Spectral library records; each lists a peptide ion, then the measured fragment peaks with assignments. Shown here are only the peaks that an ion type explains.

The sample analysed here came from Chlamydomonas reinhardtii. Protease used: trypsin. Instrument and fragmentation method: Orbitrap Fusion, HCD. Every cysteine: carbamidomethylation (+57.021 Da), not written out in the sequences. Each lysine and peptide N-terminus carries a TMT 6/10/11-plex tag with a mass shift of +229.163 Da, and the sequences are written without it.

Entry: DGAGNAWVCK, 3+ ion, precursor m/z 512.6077
536.307 (I=100) = y2
715.359 (I=82) = b6
159.092 (I=60) = imm W
635.376 (I=57) = y3
644.322 (I=52) = b5
376.276 (I=21) = y1
687.364 (I=18) = a6
901.439 (I=15) = b7
530.279 (I=10) = b4
473.257 (I=9) = b3
230.171 (I=7) = whole tag
821.458 (I=7) = y4
873.445 (I=6) = a7
268.657 (I=6) = y2 2+
616.327 (I=6) = a5
402.718 (I=3) = y4-NH3 2+
318.191 (I=2) = y3 2+
402.218 (I=2) = b2
697.348 (I=2) = b6-H2O
172.072 (I=2) = int. GN
345.198 (I=2) = b1
258.125 (I=2) = int. AW
P(correct): 99%

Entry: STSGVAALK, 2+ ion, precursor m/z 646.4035
230.171 (I=100) = whole tag
376.276 (I=77) = y1
803.445 (I=68) = b7
631.435 (I=55) = y4
661.375 (I=53) = b5
732.409 (I=49) = b6
637.402 (I=46) = prec-H2O 2+
916.533 (I=40) = b8
975.604 (I=35) = y8
489.361 (I=35) = y2
874.559 (I=32) = y7
317.202 (I=30) = b1
560.400 (I=29) = y3
562.305 (I=25) = b4
787.527 (I=24) = y6
633.380 (I=24) = a5
418.250 (I=18) = b2
505.285 (I=14) = b3
289.209 (I=10) = a1
P(correct): 99%

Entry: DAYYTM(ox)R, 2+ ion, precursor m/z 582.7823
550.783 (I=100) = prec-CH4SO 2+
175.119 (I=6) = y1
742.364 (I=6) = b4
756.370 (I=6) = y6-CH4SO
579.298 (I=5) = b3
843.411 (I=5) = b5
345.197 (I=3) = b1
230.171 (I=3) = whole tag
714.370 (I=2) = a4
825.398 (I=2) = b5-H2O
416.232 (I=2) = b2
136.076 (I=2) = imm Y
158.092 (I=2) = y1-NH3
926.442 (I=2) = b6-CH4SO
573.772 (I=2) = prec-H2O 2+
P(correct): 99%

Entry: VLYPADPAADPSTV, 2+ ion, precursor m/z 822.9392
888.504 (I=100) = b6
605.387 (I=60) = b3
1242.659 (I=36) = b10
442.323 (I=28) = b2
403.219 (I=26) = y4
355.161 (I=21) = int. ADPA
773.478 (I=15) = b5
329.239 (I=13) = b1
268.129 (I=13) = int. PST-H2O
1056.595 (I=12) = b8
219.134 (I=12) = y2
201.124 (I=11) = y2-H2O
1127.633 (I=11) = b9
185.092 (I=11) = int. PS
284.124 (I=10) = int. PAD
577.393 (I=7) = a3
167.082 (I=6) = int. PS-H2O
230.171 (I=5) = whole tag
286.140 (I=5) = int. PST
157.097 (I=4) = int. PS-CO
240.134 (I=4) = int. PAA
301.244 (I=4) = a1
518.247 (I=4) = y5
385.209 (I=4) = y4-H2O
169.097 (I=4) = int. PA
282.108 (I=4) = int. DPS-H2O
213.087 (I=4) = int. DP
189.087 (I=3) = int. ST
300.119 (I=3) = int. DPS
306.165 (I=3) = y3
1028.606 (I=3) = a8
757.372 (I=3) = y8
P(correct): 99%